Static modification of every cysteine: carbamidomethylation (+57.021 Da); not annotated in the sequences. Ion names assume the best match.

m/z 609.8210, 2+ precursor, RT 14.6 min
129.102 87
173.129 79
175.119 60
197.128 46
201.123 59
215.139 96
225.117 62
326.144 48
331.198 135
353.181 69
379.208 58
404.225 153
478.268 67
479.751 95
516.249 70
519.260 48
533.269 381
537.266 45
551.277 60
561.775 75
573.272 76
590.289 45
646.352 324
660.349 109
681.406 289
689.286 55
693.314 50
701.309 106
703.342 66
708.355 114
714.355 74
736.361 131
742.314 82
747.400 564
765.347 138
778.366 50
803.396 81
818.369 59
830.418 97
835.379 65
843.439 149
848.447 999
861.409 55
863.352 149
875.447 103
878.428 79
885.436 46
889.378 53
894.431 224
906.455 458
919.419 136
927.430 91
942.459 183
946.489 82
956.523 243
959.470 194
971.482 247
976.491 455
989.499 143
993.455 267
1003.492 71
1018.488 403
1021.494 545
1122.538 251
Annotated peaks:
y1	175.119
y4	404.225
y5	533.269
y6	646.352
y7	747.400
y8	848.447
y9-H2O++	479.751
b3-H2O	353.181
a2	215.139
Peptide: ELQTTIEASAR 0.99
Modifications: none
Molecular formula: C50H87N15O20
Calculated monoisotopic mass: 1217.6252 Da
Precursor mass error: +1.9 ppm
Backbone bonds with an ion: 6 of 10
Source protein: V-type proton ATPase subunit a (PPAR00522_LOCUS18692, A0A7S0VDC6)
Neutral mass: 1217.627 Da
Probably co-isolated: TSHWTEFPSK, 2+, precursor 610.29. Ions: b3 326.144, y3 331.198, y4 478.268, y6 708.355, b6 742.314, b7 889.378, y7 894.431

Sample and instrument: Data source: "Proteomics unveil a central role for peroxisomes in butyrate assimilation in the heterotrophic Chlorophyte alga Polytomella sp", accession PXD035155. The origin of the sample is Polytomella sp. SAG 198.80. The sample: strain: SAG 198.80; material: cells; medium: HBP medium with butyrate (1 gC/L); time: exponential growth phase. Enzyme: trypsin. Instrument of acquisition: Q Exactive HF.